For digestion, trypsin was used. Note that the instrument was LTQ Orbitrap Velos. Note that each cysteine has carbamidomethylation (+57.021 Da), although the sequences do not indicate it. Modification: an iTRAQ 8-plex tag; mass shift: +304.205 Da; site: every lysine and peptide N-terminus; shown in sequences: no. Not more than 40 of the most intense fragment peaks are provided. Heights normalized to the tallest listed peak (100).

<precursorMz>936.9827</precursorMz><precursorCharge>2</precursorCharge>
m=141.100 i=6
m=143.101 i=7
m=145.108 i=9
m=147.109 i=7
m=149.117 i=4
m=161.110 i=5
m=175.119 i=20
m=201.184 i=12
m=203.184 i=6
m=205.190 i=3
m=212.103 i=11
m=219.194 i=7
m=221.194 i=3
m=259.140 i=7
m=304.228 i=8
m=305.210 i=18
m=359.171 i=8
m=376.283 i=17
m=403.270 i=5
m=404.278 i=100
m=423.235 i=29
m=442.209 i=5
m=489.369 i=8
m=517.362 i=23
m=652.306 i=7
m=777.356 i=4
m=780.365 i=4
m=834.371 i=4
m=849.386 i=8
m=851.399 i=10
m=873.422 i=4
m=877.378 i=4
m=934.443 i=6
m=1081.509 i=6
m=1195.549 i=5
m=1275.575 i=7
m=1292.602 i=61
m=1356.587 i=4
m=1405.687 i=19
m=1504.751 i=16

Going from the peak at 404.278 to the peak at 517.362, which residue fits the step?
The separation is 113.084, consistent with leucine or isoleucine (L/I) at residue mass 113.084.

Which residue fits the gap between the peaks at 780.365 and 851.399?
Subtraction gives 71.034, which matches the residue mass of alanine (A) (71.037).

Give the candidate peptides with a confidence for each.
VIPNFM(ox)AQGGDFTR (99%)

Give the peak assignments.
m/z 175.119: y1
m/z 212.103: int(PN)
m/z 259.140: y2-17
m/z 305.210: whole tag
m/z 359.171: int(PNF)
m/z 376.283: a1
m/z 404.278: b1
m/z 423.235: y3
m/z 489.369: a2
m/z 517.362: b2
m/z 652.306: y6
m/z 780.365: y7
m/z 834.371: y8-17
m/z 851.399: y8
m/z 934.443: y9-64
m/z 1081.509: y10-64
m/z 1195.549: y11-64
m/z 1292.602: y12-64
m/z 1356.587: y12
m/z 1405.687: y13-64

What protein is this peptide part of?
Peptidyl-prolyl cis-trans isomerase (PHATRDRAFT_18274, B7FSV6), residues 64 to 77.

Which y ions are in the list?
y1, y3, y6, y7, y8 and y12.

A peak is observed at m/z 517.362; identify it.
m/z 517.362 corresponds to b2, i.e. the first 2 residues (VI), charge 1+.

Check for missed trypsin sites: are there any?
Missed cleavages: none.